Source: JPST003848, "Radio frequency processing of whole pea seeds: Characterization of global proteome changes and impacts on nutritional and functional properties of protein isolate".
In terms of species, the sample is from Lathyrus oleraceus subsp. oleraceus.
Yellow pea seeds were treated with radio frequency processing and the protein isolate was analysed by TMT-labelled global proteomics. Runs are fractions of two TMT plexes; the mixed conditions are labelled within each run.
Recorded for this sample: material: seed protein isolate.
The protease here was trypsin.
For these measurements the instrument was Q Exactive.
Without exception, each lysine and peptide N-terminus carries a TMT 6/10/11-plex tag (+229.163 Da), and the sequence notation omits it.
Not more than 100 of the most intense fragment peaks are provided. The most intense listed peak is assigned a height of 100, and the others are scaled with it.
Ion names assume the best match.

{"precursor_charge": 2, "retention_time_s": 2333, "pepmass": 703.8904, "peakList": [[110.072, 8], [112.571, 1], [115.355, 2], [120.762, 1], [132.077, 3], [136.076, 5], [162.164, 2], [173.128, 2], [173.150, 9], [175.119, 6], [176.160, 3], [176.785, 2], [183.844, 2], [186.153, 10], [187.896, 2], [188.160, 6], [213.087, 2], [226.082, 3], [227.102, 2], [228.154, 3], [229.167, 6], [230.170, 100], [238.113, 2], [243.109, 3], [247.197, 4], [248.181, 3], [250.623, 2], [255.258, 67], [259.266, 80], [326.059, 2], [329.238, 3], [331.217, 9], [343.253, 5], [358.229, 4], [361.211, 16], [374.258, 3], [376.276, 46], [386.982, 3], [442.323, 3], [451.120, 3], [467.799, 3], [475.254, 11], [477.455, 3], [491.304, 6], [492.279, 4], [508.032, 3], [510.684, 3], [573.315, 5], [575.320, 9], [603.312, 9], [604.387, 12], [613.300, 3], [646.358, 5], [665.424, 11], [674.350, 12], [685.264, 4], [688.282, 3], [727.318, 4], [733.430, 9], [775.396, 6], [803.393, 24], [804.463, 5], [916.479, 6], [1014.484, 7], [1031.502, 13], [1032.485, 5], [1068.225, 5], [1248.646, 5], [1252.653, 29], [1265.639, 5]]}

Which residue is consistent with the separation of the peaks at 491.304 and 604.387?
The distance between the peaks is 113.083, which fits the residue mass of leucine or isoleucine (L/I), 113.084.

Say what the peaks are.
y1 +K: 376.28
y2 +D: 491.30
y3 +L: 604.39
y4 +E: 733.43
y5 +A: 804.46
b1 +M: 361.21
b2 +N: 475.25
b3 +Q: 603.31
b4 +A: 674.35
b5 +E: 803.39
b6 +L: 916.48
b7 +D: 1031.50
b7-NH3: 1014.48
a3: 575.32
a4: 646.36
a5: 775.40
whole tag: 230.17

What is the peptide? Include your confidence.
MNQAELDK, probability 99%

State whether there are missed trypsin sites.
Zero.

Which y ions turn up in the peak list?
y1, y2, y3, y4 and y5.